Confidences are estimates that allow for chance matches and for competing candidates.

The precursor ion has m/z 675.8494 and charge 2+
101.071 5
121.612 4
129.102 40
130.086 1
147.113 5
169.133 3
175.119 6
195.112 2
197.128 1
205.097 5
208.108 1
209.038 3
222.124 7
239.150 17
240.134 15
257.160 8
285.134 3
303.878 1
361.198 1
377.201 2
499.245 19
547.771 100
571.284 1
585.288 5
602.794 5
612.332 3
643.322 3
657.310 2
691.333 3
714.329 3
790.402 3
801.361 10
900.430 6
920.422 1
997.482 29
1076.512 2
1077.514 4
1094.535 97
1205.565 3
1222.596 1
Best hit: KQPPVSESHWR - 0.99
Modifications: none
Elemental formula: C60H91N19O17
Monoisotopic mass: 1349.6840 Da
Error: +0.2 ppm
Explained intensity: 79%
Backbone bonds with an ion: 9 of 10
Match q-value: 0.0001
Neutral mass: 1349.684 Da
Assignments:
ion	m/z
y9++	547.77
y9+	1094.54
y8+	997.48
y8++	499.25
b2-H2O+	239.15
b2-NH3+	240.13
y6+	801.36
b2+	257.16
y1+	175.12
y7+	900.43
y10-H2O++	602.79
immonium Q	101.07
y4+	585.29
y9-NH3+	1077.51
int. PV-CO	169.13
y5+	714.33
y10-NH3+	1205.57
int. PP	195.11
y10+	1222.60
y2+	361.20
int. PV	197.13

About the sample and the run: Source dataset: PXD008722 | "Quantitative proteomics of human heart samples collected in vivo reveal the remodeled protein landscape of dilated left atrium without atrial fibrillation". Sample organism: Homo sapiens. Sample conditions: material: right atrium biopsy; clinical group: mitral valve regurgitation; fraction: 2. Proteolysis: trypsin. Acquisition: HCD on Q Exactive.